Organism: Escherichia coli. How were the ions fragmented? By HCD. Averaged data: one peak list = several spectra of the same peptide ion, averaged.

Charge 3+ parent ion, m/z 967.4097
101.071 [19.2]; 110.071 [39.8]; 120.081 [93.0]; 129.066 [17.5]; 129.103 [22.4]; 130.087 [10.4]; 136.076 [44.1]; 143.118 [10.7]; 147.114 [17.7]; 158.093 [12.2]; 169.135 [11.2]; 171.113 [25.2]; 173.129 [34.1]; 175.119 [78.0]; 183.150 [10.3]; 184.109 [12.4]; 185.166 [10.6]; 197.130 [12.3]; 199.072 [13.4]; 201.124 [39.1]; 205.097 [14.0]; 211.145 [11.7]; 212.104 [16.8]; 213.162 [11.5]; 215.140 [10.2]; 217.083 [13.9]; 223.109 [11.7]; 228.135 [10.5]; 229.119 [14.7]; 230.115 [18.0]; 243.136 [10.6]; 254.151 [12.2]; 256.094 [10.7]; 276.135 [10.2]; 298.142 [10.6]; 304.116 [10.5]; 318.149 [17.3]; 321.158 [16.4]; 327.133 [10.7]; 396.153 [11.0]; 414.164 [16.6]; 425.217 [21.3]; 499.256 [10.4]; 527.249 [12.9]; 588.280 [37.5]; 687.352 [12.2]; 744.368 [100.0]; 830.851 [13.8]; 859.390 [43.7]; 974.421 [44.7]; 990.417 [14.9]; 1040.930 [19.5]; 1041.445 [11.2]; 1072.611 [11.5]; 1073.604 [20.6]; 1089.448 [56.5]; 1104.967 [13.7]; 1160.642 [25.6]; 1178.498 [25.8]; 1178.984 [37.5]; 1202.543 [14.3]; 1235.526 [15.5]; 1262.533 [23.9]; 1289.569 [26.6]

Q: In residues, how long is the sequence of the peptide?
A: Length: 26 residues.

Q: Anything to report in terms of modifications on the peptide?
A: Yes; a sodium ion in place of a proton on D12.

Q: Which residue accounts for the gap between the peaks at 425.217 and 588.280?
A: The residue matching the gap of 163.063 is tyrosine (Y), residue mass 163.063.

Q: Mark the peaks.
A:
| m/z | ion |
|---|---|
| 175.119 | y1 |
| 425.217 | y3 |
| 588.280 | y4 |
| 687.352 | y5 |
| 744.368 | y6 |
| 859.390 | y7 |
| 974.421 | y8 |
| 1089.448 | y9 |
| 1202.543 | y10 |
| 1289.569 | y11 |
| 990.417 | y17(2+) |
| 1040.930 | y18(2+) |
| 1104.967 | y19(2+) |
| 1178.498 | y20(2+) |
| 129.066 | b2 |
| 230.115 | b3 |
| 1262.533 | b12 |
| 158.093 | y1-NH3 |
| 321.158 | y2-NH3 |
| 212.104 | b3-H2O |
| 327.133 | b4-H2O |
| 414.164 | b5-H2O |
| 527.249 | b6-H2O |
| 101.071 | a2 |
| 173.129 | SL-CO internal |
| 199.072 | TD-H2O internal |
| 201.124 | SL internal |
| 205.097 | GF internal |
| 217.083 | TD internal |
| 229.119 | LD internal |
| 276.135 | FQ internal |
| 304.116 | TDS internal |
| 120.081 | imm. F |
| 136.076 | imm. Y |
| 1041.445 | y18(2+) M+1 |
| 1178.984 | y20(2+) M+1 |

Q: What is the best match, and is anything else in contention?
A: AGTDSLFQTGFDFSDSLDDDGVYSYR with a sodium ion in place of a proton (+21.982 Da) (unlocalised)
Probability correct: 99%